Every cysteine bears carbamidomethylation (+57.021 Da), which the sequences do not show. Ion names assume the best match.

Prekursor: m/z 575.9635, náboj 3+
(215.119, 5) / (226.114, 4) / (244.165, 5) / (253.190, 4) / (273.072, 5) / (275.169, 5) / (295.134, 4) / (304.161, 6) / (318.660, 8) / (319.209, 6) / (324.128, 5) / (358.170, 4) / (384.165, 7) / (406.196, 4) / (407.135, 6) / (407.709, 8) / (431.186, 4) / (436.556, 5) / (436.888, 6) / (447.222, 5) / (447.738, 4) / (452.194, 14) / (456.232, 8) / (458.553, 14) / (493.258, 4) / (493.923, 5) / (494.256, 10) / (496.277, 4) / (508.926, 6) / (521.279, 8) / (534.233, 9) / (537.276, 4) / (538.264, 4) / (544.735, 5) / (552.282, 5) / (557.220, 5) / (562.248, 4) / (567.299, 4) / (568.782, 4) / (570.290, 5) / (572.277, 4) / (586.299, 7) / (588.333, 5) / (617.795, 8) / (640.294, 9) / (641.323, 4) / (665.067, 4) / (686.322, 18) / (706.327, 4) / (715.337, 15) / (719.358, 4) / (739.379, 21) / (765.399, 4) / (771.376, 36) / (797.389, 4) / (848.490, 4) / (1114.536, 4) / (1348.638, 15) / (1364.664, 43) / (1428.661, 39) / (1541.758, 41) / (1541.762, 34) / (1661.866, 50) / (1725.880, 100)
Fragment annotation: y2 304.161, y10^2 617.795, y11^2 686.322, y12 1428.661, y13 1541.758, y13^2 771.376, y14^3 552.282, y4-17 572.277, y12-64 1364.664, y12-17^2 706.327, y13-64^2 739.379, precursor-17^3 570.290, GHE internal 324.128
Matches:
1. ALIGHEQVAAM[+15.9949]REER	90%
PTMs: oxidation on M11 | Chemical formula: C71H120N24O24S | Calculated mass: 1724.8628 Da | Bonds covered: 6 of 14 | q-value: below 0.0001 | Protein match: Methyltransferase (CCNA_01069, A0A0H3C8J9) | Taxon: Caulobacter vibrioides

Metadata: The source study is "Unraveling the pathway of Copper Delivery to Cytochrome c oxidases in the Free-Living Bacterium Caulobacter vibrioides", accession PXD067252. Species of origin: Caulobacter vibrioides NA1000. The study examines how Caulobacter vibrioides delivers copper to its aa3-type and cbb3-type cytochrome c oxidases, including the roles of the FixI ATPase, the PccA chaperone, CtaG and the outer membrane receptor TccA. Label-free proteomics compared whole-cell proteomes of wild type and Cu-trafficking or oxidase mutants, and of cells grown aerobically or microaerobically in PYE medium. Recorded for this sample: strain: NA1000; material: whole cells. Cleavage enzyme: trypsin. Note that the instrument was timsTOF Pro.